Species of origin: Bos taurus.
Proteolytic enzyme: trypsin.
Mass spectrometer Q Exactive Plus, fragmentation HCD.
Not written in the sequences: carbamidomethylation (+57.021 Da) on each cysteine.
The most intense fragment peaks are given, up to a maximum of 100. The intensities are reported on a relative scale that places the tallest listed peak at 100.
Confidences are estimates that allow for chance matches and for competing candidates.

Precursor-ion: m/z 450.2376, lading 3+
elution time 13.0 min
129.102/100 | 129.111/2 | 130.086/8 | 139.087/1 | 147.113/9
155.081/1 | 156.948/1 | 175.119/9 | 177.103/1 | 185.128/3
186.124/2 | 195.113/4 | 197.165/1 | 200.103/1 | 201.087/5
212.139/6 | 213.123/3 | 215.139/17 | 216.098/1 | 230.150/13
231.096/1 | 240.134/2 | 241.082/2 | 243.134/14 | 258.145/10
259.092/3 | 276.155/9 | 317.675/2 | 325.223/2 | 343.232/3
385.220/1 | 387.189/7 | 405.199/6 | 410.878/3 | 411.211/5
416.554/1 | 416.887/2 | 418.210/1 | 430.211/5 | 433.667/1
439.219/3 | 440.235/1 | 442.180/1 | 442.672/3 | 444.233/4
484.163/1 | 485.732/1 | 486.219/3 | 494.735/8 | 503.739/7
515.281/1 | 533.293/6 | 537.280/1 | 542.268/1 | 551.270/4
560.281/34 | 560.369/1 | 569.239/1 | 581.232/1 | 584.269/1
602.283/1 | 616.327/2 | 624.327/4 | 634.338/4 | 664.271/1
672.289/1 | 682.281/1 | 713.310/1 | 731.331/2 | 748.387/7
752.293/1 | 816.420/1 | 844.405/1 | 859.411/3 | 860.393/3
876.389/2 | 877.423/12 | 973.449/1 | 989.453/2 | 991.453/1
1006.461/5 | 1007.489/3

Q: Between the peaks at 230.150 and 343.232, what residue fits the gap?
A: Observed 113.082, residue mass 113.084, matched to leucine or isoleucine (L/I).

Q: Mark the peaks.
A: y1-H2O = 129.102 | y1-NH3 = 130.086 | y1 = 147.113 | b2-H2O = 212.139 | b2-NH3 = 213.123 | int LE-CO = 215.139 | int NT = 216.098 | b2 = 230.150 | int EE-CO = 231.096 | int EE-H2O = 241.082 | int LE = 243.134 | y2-H2O = 258.145 | int EE = 259.092 | y2 = 276.155 | y5²⁺ = 317.675 | b3-H2O = 325.223 | b3 = 343.232 | y3-H2O = 387.189 | y3 = 405.199 | y10³⁺ = 416.554 | y10³⁺+i = 416.887 | y7-H2O²⁺ = 430.211 | y7²⁺ = 439.219 | precursor-H2O³⁺ = 444.233 | int LEEN = 486.219 | y8-H2O²⁺ = 494.735 | y8²⁺ = 503.739 | y4-H2O = 515.281 | y4 = 533.293 | b9²⁺ = 537.280 | y9-H2O²⁺ = 551.270 | y9²⁺ = 560.281 | y5-H2O = 616.327 | y10²⁺ = 624.327 | y5 = 634.338 | y6 = 748.387 | b7 = 816.420 | y7-H2O = 859.411 | y7-NH3 = 860.393 | y7 = 877.423 | y8-NH3 = 989.453 | y8 = 1006.461

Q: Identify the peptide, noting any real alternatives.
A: TKLEENTKEEK
Estimated confidence: high
Lower-ranked matches: -